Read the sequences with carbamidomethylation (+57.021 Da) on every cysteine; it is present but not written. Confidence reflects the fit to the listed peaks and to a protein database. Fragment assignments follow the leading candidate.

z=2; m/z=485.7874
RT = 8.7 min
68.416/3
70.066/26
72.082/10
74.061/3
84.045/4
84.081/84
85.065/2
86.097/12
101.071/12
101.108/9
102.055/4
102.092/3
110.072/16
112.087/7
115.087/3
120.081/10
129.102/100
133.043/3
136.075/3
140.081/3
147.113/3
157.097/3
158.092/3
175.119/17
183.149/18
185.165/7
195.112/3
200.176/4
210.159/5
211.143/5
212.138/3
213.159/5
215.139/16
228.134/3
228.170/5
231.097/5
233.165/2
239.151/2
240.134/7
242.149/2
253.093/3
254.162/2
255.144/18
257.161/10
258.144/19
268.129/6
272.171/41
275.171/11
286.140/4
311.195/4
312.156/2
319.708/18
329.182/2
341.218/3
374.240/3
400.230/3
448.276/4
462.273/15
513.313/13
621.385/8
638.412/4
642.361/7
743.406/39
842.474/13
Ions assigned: y1 +R 175.12; y2 +P 272.17; y3 +Q 400.23; y4 +L 513.31; y4 2+ 257.16; y5 +E 642.36; y6 +T 743.41; y7 +V 842.47; b2 +KV 228.17; y1-NH3 158.09; y2-H2O 254.16; y2-NH3 255.14; b2-H2O 210.16; b2-NH3 211.14; a1 101.11; a2 200.18; imm. P 70.07; imm. V 72.08; imm. T 74.06; imm. E-H2O 84.05; imm. K-NH3 84.08; imm. L/I 86.10; imm. Q 101.07; imm. E 102.06; imm. R-NH3 112.09
Assignment: KVTELQPR 0.99
Chemical formula: C42H75N13O13
Error: -0.5 ppm
Intensity explained: 52%
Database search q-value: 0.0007
Source protein: Prostasin (PRSS8, Q16651)
Precursor neutral mass: 969.560 Da
Order not fixed by the main ion series: none

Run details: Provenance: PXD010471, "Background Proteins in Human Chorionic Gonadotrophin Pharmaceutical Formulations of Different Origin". The sample analysed here came from Homo sapiens. Peptides were generated by digestion with trypsin. Instrument used: Q Exactive. Fragmentation used: HCD.